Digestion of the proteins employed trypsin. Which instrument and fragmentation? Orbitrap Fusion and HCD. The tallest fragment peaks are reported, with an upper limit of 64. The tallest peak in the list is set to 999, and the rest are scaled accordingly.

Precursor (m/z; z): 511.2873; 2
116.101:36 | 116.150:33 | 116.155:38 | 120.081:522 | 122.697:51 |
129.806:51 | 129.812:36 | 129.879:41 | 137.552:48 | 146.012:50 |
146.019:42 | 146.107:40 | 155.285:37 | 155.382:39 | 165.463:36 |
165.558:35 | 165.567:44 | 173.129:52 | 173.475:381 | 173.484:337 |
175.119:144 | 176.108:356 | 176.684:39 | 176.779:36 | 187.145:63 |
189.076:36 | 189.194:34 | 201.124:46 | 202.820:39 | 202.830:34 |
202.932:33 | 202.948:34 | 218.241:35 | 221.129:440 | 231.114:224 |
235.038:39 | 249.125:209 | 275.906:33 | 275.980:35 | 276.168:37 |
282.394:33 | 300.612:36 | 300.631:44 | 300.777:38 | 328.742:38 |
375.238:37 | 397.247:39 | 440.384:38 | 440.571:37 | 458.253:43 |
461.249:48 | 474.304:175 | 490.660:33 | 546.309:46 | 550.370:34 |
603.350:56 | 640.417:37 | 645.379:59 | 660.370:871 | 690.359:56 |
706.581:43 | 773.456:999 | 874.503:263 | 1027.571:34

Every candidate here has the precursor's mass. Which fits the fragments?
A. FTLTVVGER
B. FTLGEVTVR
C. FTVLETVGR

B; FTLGEVTVR. Matching b and y ions: 5 for A, 8 for B and 4 for C.

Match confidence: high, 99%
Ions assigned: [(120.081, "imm F"), (173.129, "int VT-CO"), (175.119, "y1"), (201.124, "int VT"), (221.129, "a2"), (231.114, "b2-H2O"), (249.125, "b2"), (375.238, "y3"), (474.304, "y4"), (603.350, "y5"), (660.370, "y6"), (773.456, "y7"), (874.503, "y8")]